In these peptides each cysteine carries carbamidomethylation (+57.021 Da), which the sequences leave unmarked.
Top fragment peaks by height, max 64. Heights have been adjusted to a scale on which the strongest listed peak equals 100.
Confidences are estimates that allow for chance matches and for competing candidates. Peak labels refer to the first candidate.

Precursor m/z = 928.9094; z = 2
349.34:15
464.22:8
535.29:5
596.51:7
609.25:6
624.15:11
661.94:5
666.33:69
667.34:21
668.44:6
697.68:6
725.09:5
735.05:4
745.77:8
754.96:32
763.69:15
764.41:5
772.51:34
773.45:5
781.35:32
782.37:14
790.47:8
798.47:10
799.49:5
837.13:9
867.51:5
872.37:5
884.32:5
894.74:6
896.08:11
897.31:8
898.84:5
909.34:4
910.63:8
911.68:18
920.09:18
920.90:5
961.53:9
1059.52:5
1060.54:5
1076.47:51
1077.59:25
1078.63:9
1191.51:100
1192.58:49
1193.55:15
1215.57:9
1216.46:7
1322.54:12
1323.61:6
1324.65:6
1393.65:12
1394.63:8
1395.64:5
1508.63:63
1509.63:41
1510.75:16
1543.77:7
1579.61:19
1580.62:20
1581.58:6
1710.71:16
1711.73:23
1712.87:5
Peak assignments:
- 349.34: y(3)
- 464.22: y(4)
- 535.29: y(5)
- 666.33: y(6)
- 781.35: y(7)
- 1215.57: y(10)
- 1543.77: y(13)
- 772.51: y(13)^2
- 837.13: y(14)^2
- 872.37: y(15)^2
- 798.47: b(7)
- 961.53: b(8)
- 1076.47: b(9)
- 1191.51: b(10)
- 1322.54: b(11)
- 661.94: b(11)^2
- 1393.65: b(12)
- 1508.63: b(13)
- 754.96: b(13)^2
- 1579.61: b(14)
- 790.47: b(14)^2
- 1710.71: b(15)
- 624.15: b(6)-H2O
- 920.09: prec-H2O^2
- 667.34: y(6)+i
- 782.37: y(7)+i
- 799.49: b(7)+i
- 1077.59: b(9)+i
- 1192.58: b(10)+i
- 1216.46: y(10)+i
- 1323.61: b(11)+i
- 1394.63: b(12)+i
- 1509.63: b(13)+i
- 1580.62: b(14)+i
Proposed sequence: LAEQAERYDDMADAMK 0.99
Modifications: none
Formula: C76H121N21O29S2
Calculated monoisotopic mass: 1855.8080 Da
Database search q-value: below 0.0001
Source protein: 14-3-3 protein zeta (CGI_10014966, K1P9N7)
Residues: 14-29
Taxon: Magallana gigas
Residues the ladder does not order: Q4-E6

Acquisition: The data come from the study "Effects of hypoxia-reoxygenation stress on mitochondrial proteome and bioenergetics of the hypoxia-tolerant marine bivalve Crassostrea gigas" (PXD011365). Biological source: Magallana gigas. Conditions of this sample: material: gill mitochondria; extract: phosphoprotein-enriched mitochondrial proteins. Cleaved with trypsin. Expect fragment mass errors of up to 0.5 m/z.